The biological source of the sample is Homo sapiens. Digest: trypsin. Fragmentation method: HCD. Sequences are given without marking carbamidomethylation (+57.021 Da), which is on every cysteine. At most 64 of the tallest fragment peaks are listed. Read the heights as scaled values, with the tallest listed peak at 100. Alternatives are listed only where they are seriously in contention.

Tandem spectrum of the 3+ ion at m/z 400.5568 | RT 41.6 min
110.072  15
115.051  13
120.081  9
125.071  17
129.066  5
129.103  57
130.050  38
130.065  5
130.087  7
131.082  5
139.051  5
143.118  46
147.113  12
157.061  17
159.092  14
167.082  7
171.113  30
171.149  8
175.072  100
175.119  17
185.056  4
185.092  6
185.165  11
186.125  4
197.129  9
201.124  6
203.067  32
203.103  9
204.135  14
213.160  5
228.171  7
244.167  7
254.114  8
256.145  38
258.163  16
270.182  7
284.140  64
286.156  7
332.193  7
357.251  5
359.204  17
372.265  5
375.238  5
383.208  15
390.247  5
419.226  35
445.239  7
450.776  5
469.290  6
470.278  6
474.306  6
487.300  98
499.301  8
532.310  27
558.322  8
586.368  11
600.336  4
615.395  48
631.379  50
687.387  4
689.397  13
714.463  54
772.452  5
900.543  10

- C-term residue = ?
  Lysine (K).

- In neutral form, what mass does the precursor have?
  1198.649 Da. Working: subtract the proton mass 1.00728 from the m/z, then multiply by 3.

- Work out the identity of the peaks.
  129.10 = y1-H2O; 130.09 = y1-NH3; 147.11 = y1; 159.09 = imm. W; 175.07 = a2; 185.06 = b2-H2O; 203.07 = b2; 383.21 = PWV internal; 390.25 = y3; 450.78 = y7++; 469.29 = y4-H2O; 470.28 = y4-NH3; 487.30 = y4; 499.30 = y8++; 600.34 = prec++; 615.40 = y5; 714.46 = y6; 900.54 = y7

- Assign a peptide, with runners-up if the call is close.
  DSPWVKPSRK
Chance of being right: 0.99

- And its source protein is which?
  Histone-lysine N-methyltransferase EHMT2 (EHMT2, Q96KQ7), residues 349 to 358.

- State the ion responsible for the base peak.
  m/z 175.072 is identified as a2, representing the first 2 residues (DS), charge 1+, minus CO.

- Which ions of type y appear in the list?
  y1, y3, y4, y5, y6, y7 and y8.